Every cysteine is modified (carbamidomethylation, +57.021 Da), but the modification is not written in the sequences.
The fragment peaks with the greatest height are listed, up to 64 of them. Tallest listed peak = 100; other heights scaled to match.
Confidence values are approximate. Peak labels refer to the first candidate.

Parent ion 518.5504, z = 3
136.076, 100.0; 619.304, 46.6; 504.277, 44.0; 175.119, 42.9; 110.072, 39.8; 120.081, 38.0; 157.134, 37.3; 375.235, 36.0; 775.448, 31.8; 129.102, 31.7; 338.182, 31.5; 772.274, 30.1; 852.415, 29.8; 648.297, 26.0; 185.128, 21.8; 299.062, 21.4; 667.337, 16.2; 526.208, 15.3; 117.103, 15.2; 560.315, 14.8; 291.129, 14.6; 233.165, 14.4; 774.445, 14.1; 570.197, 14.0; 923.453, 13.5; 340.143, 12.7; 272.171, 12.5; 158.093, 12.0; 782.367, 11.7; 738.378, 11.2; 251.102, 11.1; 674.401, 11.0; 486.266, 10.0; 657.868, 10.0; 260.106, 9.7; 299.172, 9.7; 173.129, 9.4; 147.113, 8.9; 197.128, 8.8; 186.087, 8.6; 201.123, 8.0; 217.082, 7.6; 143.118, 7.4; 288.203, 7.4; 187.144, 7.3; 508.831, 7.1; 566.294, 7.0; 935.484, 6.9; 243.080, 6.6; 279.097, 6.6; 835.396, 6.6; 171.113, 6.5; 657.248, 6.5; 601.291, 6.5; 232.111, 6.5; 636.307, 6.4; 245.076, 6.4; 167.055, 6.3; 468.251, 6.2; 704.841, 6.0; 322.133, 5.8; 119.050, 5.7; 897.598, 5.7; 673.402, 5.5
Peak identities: {"175.12": "y1", "288.20": "y2", "375.24": "y3", "504.28": "y4", "619.30": "y5", "782.37": "y6", "340.14": "b3", "526.21": "b5", "657.25": "b6", "772.27": "b7", "158.09": "y1-NH3", "486.27": "y4-H2O", "601.29": "y5-H2O", "322.13": "b3-H2O", "173.13": "SL-CO internal", "201.12": "SL internal", "217.08": "ES internal", "245.08": "DE internal", "251.10": "DY-CO internal", "279.10": "DY internal", "110.07": "imm(H)", "136.08": "imm(Y)"}
Leading candidate: AMHGEMDYDESLR 0.99
Molecular formula: C63H96N18O24S2; Species: Myxococcus xanthus; Precursor neutral mass: 1552.629 Da; Order not shown by the fragments: A1-H3, G4-E5
Further peaks fit a co-eluting peptide: LANATLDYR (2+, m/z 518.78): b2 185.13, b3 299.17, y2 338.18, y4 566.29, y5 667.34, y6 738.38, y7 852.42, y8 923.45

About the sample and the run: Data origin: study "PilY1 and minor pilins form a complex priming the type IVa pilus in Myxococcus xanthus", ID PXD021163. Origin (species): Myxococcus xanthus DK 1622. The sample: strain: DK1622 derivative. Enzyme: trypsin. Spectrometer: Q Exactive.